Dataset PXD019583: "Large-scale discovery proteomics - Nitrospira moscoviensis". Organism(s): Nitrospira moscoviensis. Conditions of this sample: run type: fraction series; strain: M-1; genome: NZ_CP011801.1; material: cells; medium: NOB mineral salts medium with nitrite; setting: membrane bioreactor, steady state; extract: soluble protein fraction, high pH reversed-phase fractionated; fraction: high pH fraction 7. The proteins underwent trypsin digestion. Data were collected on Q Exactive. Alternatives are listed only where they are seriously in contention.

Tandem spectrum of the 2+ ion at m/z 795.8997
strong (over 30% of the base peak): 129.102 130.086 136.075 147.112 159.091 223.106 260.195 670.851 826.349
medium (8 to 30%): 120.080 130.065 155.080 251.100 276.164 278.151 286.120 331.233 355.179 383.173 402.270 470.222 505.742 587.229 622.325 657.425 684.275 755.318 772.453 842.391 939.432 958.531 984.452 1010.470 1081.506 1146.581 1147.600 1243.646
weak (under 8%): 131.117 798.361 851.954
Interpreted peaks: 147.11 (y1) | 260.20 (y2) | 331.23 (y3) | 402.27 (y4) | 657.43 (y7) | 772.45 (y8) | 958.53 (y9) | 1146.58 (y11) | 1243.65 (y12) | 622.33 (y12 2+) | 670.85 (y13 2+) | 251.10 (b2) | 129.10 (y1-H2O) | 130.09 (y1-NH3) | 223.11 (a2) | 155.08 (int. PG) | 286.12 (int. PGM) | 383.17 (int. PPGM) | 587.23 (int. PGMWD) | 684.28 (int. PPGMWD) | 136.08 (immonium Y) | 159.09 (immonium W)
Proposed peptide: SYPPGMWDAALAALK - 99%
Mods: none
Chemical formula: C74H111N17O20S
Monoisotopic mass: 1589.7912 Da
Mass error: -4.0 ppm
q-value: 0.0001
Species: Nitrospira moscoviensis
Measured neutral mass: 1589.785 Da